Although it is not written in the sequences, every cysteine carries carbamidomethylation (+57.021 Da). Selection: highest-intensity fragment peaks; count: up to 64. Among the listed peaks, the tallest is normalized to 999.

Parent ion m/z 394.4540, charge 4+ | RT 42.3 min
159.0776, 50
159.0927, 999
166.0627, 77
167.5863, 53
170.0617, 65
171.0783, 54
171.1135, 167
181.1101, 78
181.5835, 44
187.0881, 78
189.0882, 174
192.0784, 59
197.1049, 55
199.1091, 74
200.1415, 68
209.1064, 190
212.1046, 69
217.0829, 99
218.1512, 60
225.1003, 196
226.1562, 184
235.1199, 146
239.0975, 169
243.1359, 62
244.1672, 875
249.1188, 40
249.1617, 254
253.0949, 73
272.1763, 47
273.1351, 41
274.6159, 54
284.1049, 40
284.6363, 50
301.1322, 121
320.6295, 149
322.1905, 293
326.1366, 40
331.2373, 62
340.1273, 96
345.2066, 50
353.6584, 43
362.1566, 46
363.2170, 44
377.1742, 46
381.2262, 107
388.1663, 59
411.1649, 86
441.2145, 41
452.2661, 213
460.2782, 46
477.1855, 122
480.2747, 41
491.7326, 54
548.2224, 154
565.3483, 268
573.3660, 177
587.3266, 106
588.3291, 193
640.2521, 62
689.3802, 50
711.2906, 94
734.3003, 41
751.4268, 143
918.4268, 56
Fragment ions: 159.0927 (W immonium) | 226.1562 (y_2-H2O) | 244.1672 (y_2) | 249.1617 (a_2) | 322.1905 (int. LAH) | 340.1273 (int. SHD) | 362.1566 (int. HSH) | 363.2170 (y_3-H2O) | 377.1742 (b_6^2) | 381.2262 (y_3) | 388.1663 (int. YHS) | 411.1649 (int. SHDA) | 452.2661 (y_4) | 477.1855 (int. HSHD) | 565.3483 (y_5) | 751.4268 (y_6)
Putative IDs:
- LYHSHDAWLAHPK [0.99]
Mods: none
Error: +5.0 ppm
Intensity explained: 49%
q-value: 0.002
Protein: Egg-specific protein (693022, Q17219)
Location: 496-508
Peptide ends: one end was not made by the enzyme
Residues the ladder does not order: L1-D6, P12-K13

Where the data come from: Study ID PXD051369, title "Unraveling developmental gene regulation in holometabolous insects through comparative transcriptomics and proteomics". Sampled organism(s): Bombyx mori. Sample conditions: material: whole animal; time: egg, freshly laid (white); stage: egg. The digesting enzyme was trypsin. Recorded with HCD fragmentation (instrument: Orbitrap Exploris 480).